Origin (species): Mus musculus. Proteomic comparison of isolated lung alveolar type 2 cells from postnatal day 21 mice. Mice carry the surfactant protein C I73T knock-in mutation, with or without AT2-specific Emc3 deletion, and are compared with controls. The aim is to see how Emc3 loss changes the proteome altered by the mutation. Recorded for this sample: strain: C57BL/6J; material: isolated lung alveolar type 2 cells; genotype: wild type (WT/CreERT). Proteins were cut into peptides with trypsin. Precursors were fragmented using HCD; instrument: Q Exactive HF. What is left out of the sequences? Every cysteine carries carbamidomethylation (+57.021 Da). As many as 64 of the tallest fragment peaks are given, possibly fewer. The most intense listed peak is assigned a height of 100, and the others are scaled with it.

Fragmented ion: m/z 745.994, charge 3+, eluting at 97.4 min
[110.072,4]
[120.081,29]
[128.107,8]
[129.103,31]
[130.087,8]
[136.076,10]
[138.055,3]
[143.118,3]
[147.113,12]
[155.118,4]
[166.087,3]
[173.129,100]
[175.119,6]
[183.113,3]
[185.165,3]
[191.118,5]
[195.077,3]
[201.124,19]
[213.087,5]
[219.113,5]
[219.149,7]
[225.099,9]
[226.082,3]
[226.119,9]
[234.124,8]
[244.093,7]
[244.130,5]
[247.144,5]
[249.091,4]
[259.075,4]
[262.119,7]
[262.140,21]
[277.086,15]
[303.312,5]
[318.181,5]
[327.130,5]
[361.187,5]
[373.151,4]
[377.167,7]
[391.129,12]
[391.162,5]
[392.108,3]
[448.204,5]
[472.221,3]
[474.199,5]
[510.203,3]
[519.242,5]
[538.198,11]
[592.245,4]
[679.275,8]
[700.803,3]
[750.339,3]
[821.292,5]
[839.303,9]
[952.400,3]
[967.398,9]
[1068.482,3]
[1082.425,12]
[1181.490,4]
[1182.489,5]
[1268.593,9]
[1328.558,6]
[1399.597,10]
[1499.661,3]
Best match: TVM[+15.9949]ENFVAFVDKCCAADDK [probable]
Mods: oxidation on M3; Formula: C94H146N24O33S3; Calculated monoisotopic mass: 2234.9646 Da; Share of listed intensity explained: 78%; Cleavages seen: 13 of 18; Protein: Albumin (ALB, P02769); Species: Bos taurus; Neutral mass: 2234.960 Da; Residues whose order the peaks leave open: T1-V2, M3-V7
Peaks accounted for:
mz,ion
147.113,y1
262.140,y2
377.167,y3
448.204,y4
519.242,y5
679.275,y6
839.303,y7
967.398,y8
1082.425,y9
1181.490,y10
1328.558,y11
1399.597,y12
201.124,b2
129.103,y1-H2O
130.087,y1-NH3
244.130,y2-H2O
821.292,y7-H2O
183.113,b2-H2O
173.129,a2
191.118,int. AF-CO
219.113,int. AF
219.149,int. FV-CO
226.082,int. EN-H2O
234.124,int. NF-CO
244.093,int. EN
247.144,int. FV
249.091,int. M[+15.9949]E-CO
259.075,int. M[+15.9949]E-H2O
262.119,int. NF
277.086,int. M[+15.9949]E
318.181,int. FVA
361.187,int. NFV
373.151,int. ENF-H2O
391.129,int. M[+15.9949]EN
391.162,int. ENF
392.108,int. CCA
538.198,int. M[+15.9949]ENF
120.081,immonium F
1182.489,y10 isotope